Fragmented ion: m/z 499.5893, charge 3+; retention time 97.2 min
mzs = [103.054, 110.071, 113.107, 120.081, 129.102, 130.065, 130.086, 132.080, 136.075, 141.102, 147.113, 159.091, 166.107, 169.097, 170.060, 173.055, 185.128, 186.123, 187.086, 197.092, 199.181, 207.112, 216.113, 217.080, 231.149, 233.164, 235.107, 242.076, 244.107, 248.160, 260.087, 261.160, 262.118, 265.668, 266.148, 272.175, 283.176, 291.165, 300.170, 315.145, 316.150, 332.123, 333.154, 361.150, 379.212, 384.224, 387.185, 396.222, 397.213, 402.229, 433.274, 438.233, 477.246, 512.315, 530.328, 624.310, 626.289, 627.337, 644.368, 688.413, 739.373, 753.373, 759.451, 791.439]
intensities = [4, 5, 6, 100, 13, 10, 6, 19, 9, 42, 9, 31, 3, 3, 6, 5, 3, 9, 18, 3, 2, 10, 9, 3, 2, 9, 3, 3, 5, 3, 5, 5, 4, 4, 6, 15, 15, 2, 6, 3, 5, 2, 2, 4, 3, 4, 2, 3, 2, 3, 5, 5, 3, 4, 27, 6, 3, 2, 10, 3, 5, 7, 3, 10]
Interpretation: LWGDSFFNPK[+57.0215]TK - 0.90
Precursor mass error: +0.1 ppm
Cleavages seen: 7 of 11
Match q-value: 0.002
Measured neutral mass: 1495.746 Da
Assignments: imm(F) (120.081); y(1)-H2O (129.102); y(1)-NH3 (130.086); y(1) (147.113); imm(W) (159.091); int(GD) (173.055); int(SF-CO) (207.112); int(WG-CO) (216.113); int(SF) (235.107); int(GDS-H2O) (242.076); int(WG) (244.107); y(2) (248.160); int(GDS) (260.087); int(FN) (262.118); y(4)++ (265.668); a(2) (272.175); int(PK[+57.0215]) (283.176); b(2) (300.170); int(PK[+57.0215]T) (384.224); y(6)++ (396.222); y(3) (433.274); y(4)-H2O (512.315); y(4) (530.328); y(5) (644.368); y(6) (791.439)

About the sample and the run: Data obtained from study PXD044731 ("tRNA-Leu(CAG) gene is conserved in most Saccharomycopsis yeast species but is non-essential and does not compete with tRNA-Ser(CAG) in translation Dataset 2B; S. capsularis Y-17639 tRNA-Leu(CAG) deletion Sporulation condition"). Derived from Saccharomycopsis capsularis. Sample details: strain: NRRL Y-17639; genotype: tRNA-Leu(CAG) deletion; material: cells; treatment: sporulation condition; medium: YM agar; time: 24 days at 25 °C. The protease here was trypsin. Instrument: Q Exactive, HCD.